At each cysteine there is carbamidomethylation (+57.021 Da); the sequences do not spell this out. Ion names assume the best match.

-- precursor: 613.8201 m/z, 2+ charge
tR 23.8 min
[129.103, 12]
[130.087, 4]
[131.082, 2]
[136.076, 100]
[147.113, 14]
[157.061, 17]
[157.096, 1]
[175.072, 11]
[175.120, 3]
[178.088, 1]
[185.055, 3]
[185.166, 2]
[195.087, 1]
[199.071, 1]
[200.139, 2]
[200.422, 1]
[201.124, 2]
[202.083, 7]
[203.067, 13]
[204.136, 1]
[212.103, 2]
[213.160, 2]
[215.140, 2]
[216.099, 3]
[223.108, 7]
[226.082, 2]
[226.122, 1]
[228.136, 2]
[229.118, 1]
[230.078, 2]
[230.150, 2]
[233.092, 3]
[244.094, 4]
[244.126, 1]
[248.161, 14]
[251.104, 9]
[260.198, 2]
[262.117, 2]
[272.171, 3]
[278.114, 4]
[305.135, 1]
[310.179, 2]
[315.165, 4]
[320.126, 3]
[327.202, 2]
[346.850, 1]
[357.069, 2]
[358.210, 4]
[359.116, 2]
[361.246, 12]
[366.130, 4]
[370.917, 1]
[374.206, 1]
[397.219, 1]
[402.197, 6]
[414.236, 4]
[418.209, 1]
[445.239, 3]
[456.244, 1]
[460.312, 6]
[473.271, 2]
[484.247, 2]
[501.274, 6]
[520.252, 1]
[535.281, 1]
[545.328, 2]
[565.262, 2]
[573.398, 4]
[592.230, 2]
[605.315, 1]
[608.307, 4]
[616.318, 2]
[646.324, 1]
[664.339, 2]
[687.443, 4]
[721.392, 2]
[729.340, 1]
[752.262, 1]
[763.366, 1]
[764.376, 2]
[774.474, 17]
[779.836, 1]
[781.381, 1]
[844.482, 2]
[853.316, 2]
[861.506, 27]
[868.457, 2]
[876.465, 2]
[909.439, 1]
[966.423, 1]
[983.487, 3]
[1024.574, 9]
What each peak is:
m/z 136.076: Imm-Y
m/z 861.506: y8
m/z 774.474: y7
m/z 248.161: y2
m/z 147.113: y1
m/z 203.067: b2
m/z 129.103: y1-H2O
m/z 361.246: y3
m/z 175.072: a2
m/z 251.104: internal YS
m/z 1024.574: y9
m/z 223.108: internal YS-CO
m/z 202.083: internal SN
m/z 460.312: y4
m/z 402.197: internal SSNL
m/z 130.087: y1-NH3
m/z 687.443: y6
m/z 366.130: b3
m/z 315.165: internal SNL
m/z 414.236: internal SNLV
m/z 573.398: y5
m/z 185.055: b2-H2O
m/z 233.092: internal YS-H2O
m/z 327.202: internal NLV
m/z 185.166: internal LV-CO
m/z 228.136: internal NL
m/z 844.482: y8-NH3
m/z 200.139: internal NL-CO
m/z 213.160: internal LV
m/z 215.140: internal IT
m/z 230.150: y2-H2O
Peptide matches:
1. SDYSSNLVITK | 0.99
Modified residues: none
Measured neutral mass: 1225.626 Da
Residues whose order the peaks leave open: S1-D2

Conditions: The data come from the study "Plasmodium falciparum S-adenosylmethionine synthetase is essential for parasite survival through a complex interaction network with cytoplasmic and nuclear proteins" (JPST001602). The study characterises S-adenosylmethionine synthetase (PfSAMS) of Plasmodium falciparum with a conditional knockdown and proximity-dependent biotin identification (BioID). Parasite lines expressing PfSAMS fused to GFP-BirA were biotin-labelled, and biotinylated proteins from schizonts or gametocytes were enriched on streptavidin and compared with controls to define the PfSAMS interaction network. Recorded for this sample: organism: Plasmodium falciparum; strain: NF54; extract: streptavidin pull-down of biotinylated proteins; method: nanoLC-MS/MS Orbitrap Exploris 480 DDA positive mode. Proteins were subjected to digestion with trypsin. Tandem mass spectra were obtained by HCD.